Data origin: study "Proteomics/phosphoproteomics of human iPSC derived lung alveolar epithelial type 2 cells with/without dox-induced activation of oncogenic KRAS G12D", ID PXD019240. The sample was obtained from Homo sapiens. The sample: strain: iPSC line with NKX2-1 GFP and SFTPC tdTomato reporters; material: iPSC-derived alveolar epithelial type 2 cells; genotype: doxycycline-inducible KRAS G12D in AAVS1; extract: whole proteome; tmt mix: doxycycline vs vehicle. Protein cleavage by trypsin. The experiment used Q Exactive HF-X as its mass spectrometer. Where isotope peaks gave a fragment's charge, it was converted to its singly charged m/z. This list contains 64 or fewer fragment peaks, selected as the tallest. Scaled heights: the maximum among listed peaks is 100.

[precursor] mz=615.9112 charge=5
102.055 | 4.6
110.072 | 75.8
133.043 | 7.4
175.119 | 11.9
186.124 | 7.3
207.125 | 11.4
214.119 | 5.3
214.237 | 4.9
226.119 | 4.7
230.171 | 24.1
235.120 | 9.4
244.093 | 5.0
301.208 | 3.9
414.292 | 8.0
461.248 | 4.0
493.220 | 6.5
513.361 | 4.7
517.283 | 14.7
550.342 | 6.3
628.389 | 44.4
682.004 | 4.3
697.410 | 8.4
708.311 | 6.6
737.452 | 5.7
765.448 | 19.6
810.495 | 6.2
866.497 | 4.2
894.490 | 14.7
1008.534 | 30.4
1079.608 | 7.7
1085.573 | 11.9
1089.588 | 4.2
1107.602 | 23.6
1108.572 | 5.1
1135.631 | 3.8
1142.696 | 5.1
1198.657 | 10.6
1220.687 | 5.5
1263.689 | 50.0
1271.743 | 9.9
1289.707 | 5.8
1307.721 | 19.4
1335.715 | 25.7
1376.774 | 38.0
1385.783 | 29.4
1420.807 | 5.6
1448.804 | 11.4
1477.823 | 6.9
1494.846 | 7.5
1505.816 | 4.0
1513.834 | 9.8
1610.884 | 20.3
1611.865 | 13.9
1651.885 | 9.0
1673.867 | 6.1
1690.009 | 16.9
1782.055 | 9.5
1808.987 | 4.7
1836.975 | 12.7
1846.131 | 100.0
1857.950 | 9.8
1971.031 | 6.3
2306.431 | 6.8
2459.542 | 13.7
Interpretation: (tmt)-REQAAYHLHIYPQLSTTESQASC(cam)R, fairly confident
Mass error: +0.0 ppm
Taxon: Homo sapiens
Measured neutral mass: 3074.520 Da
Peak annotations: [(175.119, "y1"), (493.220, "y4"), (708.311, "y6"), (1085.573, "b7"), (1198.657, "b8"), (1335.715, "b9"), (1448.804, "b10"), (1611.865, "b11"), (1836.975, "b13"), (1307.721, "a9"), (1420.807, "a10"), (1808.987, "a13"), (102.055, "imm. E"), (110.072, "imm. H"), (133.043, "imm. C(cam)"), (230.171, "cleaved tag")]